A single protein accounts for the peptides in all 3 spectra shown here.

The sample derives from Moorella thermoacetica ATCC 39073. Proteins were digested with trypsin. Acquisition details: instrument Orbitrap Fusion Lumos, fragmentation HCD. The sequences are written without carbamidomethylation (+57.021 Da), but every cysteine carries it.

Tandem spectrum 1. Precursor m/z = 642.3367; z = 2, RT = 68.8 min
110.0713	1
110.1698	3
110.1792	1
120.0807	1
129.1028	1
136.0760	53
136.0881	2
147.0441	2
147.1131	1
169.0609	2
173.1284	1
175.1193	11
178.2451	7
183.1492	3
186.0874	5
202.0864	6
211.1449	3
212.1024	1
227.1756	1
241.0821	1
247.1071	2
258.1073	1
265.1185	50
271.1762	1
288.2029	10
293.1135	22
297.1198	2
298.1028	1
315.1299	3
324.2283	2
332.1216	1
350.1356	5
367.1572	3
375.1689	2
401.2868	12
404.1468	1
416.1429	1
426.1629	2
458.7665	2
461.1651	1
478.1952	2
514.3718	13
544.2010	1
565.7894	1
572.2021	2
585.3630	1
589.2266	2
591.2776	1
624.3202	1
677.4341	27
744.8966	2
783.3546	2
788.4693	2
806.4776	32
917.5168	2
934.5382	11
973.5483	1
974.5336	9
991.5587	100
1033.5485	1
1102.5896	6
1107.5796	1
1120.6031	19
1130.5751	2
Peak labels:
* 175.1193 = y1+ +R
* 288.2029 = y2+ +I
* 401.2868 = y3+ +I
* 514.3718 = y4+ +L
* 677.4341 = y5+ +Y
* 806.4776 = y6+ +E
* 934.5382 = y7+ +Q
* 991.5587 = y8+ +G
* 1120.6031 = y9+ +E
* 293.1135 = b2+ +YE
* 350.1356 = b3+ +G
* 478.1952 = b4+ +Q
* 271.1762 = y2-NH3+
* 788.4693 = y6-H2O+
* 917.5168 = y7-NH3+
* 458.7665 = y7-H2O++
* 973.5483 = y8-H2O+
* 974.5336 = y8-NH3+
* 1102.5896 = y9-H2O+
* 332.1216 = b3-H2O+
* 461.1651 = b4-NH3+
* 589.2266 = b5-H2O+
* 265.1185 = a2+
* 186.0874 = GQ internal
* 227.1756 = LI internal
* 258.1073 = QE internal
* 297.1198 = EGQ-H2O internal
* 315.1299 = EGQ internal
* 136.0760 = Imm-Y
First choice: YEGQEYLIIR
Match probability: 99%

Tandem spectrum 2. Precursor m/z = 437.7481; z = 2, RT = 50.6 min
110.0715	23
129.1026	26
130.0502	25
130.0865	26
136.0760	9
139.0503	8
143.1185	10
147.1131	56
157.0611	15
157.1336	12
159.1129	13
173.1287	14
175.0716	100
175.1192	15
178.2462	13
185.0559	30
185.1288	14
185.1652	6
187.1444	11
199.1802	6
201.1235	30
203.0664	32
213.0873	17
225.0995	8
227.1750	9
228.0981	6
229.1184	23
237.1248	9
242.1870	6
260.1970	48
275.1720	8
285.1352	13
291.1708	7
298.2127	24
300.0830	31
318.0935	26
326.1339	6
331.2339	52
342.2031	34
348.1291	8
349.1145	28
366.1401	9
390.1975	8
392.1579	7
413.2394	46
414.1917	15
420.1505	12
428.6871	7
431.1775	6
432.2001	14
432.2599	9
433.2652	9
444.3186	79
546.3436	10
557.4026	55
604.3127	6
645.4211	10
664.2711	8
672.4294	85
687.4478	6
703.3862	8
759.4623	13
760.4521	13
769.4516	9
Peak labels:
* 147.1131 = y1+ +K
* 260.1970 = y2+ +I
* 331.2339 = y3+ +A
* 444.3186 = y4+ +L
* 557.4026 = y5+ +I
* 672.4294 = y6+ +D
* 759.4623 = y7+ +S
* 203.0664 = b2+ +DS
* 318.0935 = b3+ +D
* 431.1775 = b4+ +I
* 129.1026 = y1-H2O+
* 130.0865 = y1-NH3+
* 242.1870 = y2-H2O+
* 185.0559 = b2-H2O+
* 300.0830 = b3-H2O+
* 175.0716 = a2+
* 157.1336 = LA-CO internal
* 185.1288 = LA internal
* 199.1802 = IL-CO internal
* 201.1235 = DI-CO internal
* 227.1750 = IL internal
* 229.1184 = DI internal
* 298.2127 = ILA internal
* 342.2031 = DIL internal
* 413.2394 = DILA internal
First choice: DSDILAIK
Match probability: 99%

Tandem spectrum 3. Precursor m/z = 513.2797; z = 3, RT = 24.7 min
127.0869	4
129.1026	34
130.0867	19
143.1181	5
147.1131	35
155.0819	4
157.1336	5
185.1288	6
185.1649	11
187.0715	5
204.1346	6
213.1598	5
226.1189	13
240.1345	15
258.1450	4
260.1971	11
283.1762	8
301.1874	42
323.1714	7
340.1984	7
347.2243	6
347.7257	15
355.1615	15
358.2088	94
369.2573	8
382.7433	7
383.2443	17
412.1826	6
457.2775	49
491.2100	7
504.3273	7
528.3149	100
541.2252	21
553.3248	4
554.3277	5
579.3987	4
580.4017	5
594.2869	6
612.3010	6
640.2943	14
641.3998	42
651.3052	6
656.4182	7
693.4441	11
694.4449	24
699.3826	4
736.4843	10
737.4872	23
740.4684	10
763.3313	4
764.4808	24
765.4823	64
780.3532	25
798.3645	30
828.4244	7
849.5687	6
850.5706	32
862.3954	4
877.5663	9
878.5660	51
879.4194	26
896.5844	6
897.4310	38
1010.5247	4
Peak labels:
* 147.1131 = y1+ +K
* 204.1346 = y2+ +G
* 301.1874 = y3+ +P
* 358.2088 = y4+ +G
* 457.2775 = y5+ +V
* 528.3149 = y6+ +A
* 641.3998 = y7+ +I
* 740.4684 = y8+ +V
* 258.1450 = b2+ +EK
* 612.3010 = b5+ +PQE
* 798.3645 = b7+ +GE
* 897.4310 = b8+ +V
* 1010.5247 = b9+ +I
* 129.1026 = y1-H2O+
* 130.0867 = y1-NH3+
* 283.1762 = y3-H2O+
* 340.1984 = y4-H2O+
* 240.1345 = b2-H2O+
* 594.2869 = b5-H2O+
* 651.3052 = b6-H2O+
* 780.3532 = b7-H2O+
* 879.4194 = b8-H2O+
* 127.0869 = GP-CO internal
* 155.0819 = GP internal
* 157.1336 = IA-CO internal
* 185.1288 = IA internal
* 187.0715 = EG internal
* 226.1189 = PQ internal
* 355.1615 = PQE internal
* 412.1826 = PQEG internal
* 541.2252 = PQEGE internal
* 640.2943 = PQEGEV internal
First choice: EKPQEGEVIAVGPGK
Match probability: 99%
Probably mixed in: VLRPINALK [z=2] - b2+ 213.1598, y2+ 260.1971, b5+ 579.3987, b6+ 693.4441, b7+ 764.4808, b8+ 877.5663

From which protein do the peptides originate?
Co-chaperonin GroES (groES, Q2RL14).

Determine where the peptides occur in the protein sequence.
EKPQEGEVIAVGPGK (32-46), YEGQEYLIIR (76-85), DSDILAIK (86-93).

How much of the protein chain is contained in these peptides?
The protein has 94 residues and they cover 33 of them (35%).